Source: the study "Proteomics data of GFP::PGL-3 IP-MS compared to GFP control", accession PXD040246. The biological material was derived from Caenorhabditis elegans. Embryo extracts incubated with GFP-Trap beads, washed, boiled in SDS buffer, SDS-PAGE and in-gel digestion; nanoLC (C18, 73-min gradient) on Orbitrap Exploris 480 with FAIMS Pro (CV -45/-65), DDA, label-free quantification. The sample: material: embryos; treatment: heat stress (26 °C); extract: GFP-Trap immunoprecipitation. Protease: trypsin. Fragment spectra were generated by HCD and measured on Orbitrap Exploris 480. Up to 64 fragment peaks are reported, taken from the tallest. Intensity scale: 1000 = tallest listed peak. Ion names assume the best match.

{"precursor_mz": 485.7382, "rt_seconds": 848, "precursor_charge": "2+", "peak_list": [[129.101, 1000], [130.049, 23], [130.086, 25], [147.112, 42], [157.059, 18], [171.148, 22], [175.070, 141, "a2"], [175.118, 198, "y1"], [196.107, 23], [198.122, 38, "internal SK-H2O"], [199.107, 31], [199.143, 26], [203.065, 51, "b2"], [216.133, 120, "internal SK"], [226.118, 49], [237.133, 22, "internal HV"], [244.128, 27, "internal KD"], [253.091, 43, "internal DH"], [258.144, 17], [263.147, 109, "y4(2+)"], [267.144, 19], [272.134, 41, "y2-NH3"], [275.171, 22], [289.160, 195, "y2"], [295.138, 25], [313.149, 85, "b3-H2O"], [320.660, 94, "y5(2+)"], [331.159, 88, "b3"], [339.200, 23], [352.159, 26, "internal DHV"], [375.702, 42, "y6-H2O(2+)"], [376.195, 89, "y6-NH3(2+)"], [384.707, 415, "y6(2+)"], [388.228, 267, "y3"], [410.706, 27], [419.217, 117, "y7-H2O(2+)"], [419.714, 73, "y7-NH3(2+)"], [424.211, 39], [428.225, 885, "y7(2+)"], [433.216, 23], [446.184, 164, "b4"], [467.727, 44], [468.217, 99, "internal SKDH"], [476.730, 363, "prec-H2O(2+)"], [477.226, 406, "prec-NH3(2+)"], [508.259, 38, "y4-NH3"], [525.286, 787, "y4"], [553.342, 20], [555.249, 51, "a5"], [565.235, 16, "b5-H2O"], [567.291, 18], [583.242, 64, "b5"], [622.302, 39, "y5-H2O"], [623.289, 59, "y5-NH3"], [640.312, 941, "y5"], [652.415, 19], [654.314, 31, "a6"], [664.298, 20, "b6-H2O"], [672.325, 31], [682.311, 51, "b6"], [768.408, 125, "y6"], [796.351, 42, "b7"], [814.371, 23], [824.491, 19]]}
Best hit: DSKDHVNR (confidence 0.99)
Mods: none
Explained intensity: 80%
Bond coverage: 7 of 7
Precursor neutral mass: 969.462 Da
Peptide ends: one end was not made by the enzyme
Residues the ladder does not order: none